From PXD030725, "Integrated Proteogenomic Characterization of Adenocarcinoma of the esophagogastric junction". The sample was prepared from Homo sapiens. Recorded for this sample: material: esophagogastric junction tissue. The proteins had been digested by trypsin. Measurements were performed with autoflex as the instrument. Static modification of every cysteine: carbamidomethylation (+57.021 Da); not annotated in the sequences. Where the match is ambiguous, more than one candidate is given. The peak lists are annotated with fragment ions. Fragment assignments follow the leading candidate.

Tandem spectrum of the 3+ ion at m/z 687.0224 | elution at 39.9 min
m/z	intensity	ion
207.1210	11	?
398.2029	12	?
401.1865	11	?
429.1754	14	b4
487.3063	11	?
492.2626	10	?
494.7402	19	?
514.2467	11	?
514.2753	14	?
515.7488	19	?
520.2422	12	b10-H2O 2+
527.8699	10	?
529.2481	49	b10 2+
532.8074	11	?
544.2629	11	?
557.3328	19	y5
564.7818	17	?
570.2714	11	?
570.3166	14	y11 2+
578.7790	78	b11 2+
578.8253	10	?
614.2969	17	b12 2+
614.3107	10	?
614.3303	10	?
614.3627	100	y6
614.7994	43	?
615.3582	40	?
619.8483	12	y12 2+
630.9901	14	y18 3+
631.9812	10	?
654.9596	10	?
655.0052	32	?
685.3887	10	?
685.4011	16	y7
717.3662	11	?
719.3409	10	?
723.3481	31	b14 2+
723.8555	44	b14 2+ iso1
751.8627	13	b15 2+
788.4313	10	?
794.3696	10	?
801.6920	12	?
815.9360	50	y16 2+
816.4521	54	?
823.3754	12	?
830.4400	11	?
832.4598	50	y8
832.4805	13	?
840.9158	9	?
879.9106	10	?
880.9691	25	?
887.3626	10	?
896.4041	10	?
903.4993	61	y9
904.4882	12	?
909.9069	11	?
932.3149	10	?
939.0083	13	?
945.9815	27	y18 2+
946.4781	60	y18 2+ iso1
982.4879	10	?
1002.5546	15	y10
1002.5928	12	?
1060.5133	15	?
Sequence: PAMEGPHTVHVAFAGAPITR (prob. 0.99)
PTMs: none
Elemental formula: C92H143N27O25S
Precursor error: -0.7 ppm
Backbone bonds with an ion: 10 of 19
Neutral mass: 2058.045 Da
Stretches of unproven order: P1-A2, M3-E4, G5-T8, A16-R20